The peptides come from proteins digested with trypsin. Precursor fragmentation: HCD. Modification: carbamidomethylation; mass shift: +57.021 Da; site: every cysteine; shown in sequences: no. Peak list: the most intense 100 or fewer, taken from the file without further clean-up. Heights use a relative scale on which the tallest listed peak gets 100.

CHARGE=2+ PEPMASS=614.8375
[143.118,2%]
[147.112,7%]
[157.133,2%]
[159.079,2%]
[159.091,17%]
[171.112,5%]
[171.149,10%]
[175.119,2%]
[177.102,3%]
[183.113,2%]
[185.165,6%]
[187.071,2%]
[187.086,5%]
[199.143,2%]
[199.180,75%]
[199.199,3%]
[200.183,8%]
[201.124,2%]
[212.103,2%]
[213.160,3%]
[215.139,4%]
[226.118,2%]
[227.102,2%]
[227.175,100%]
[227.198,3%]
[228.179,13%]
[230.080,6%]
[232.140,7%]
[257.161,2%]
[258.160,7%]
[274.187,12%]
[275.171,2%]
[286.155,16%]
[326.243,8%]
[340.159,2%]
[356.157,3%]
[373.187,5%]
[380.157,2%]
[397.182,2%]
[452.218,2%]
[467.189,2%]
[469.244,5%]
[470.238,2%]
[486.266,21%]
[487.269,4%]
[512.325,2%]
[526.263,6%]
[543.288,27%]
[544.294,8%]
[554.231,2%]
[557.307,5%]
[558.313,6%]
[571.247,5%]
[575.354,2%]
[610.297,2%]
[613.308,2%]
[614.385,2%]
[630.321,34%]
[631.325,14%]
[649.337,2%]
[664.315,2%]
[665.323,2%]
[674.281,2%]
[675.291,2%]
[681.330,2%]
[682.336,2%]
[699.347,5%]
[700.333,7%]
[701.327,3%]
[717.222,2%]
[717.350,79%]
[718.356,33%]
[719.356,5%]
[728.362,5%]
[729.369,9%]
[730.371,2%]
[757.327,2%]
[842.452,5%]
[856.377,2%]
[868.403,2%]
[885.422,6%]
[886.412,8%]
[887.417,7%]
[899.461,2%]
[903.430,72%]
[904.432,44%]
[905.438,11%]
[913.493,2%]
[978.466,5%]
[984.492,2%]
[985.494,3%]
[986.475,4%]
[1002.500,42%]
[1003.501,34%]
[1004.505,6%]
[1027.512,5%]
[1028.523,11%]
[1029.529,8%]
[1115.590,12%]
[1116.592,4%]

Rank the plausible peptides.
ILVWSSGPNQK (secure, 99%)

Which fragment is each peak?
147.112 (y1); 159.091 (imm(W)); 185.165 (int LV-CO); 199.180 (a2); 200.183 (a2 13C); 212.103 (int PN); 213.160 (int LV); 227.175 (b2); 228.179 (b2 13C); 257.161 (y2-H2O); 258.160 (int VW-CO); 275.171 (y2); 286.155 (int VW); 326.243 (b3); 340.159 (int PNQ); 356.157 (int SGPN); 373.187 (int VWS); 397.182 (int GPNQ); 452.218 (y8++); 469.244 (y4-NH3); 486.266 (y4); 487.269 (y4 13C); 512.325 (b4); 526.263 (y5-NH3); 543.288 (y5); 544.294 (y5 13C); 630.321 (y6); 631.325 (y6 13C); 699.347 (y7-H2O); 717.350 (y7); 718.356 (y7 13C); 719.356 (y7 13C2); 885.422 (y8-H2O); 903.430 (y8); 904.432 (y8 13C); 905.438 (y8 13C2); 984.492 (y9-H2O); 985.494 (y9-H2O 13C); 1002.500 (y9); 1003.501 (y9 13C); 1004.505 (y9 13C2); 1115.590 (y10); 1116.592 (y10 13C)

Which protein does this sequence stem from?
Uncharacterized protein (B9G79_17200, A0A1Z3NCK9, Bdellovibrio bacteriovorus), residues 123 to 133.

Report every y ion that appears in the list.
y1, y2, y4, y5, y6, y7, y8, y9 and y10.

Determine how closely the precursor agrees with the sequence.
The expected m/z is 614.8379, making the error -0.6 ppm.

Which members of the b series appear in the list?
b2, b3 and b4.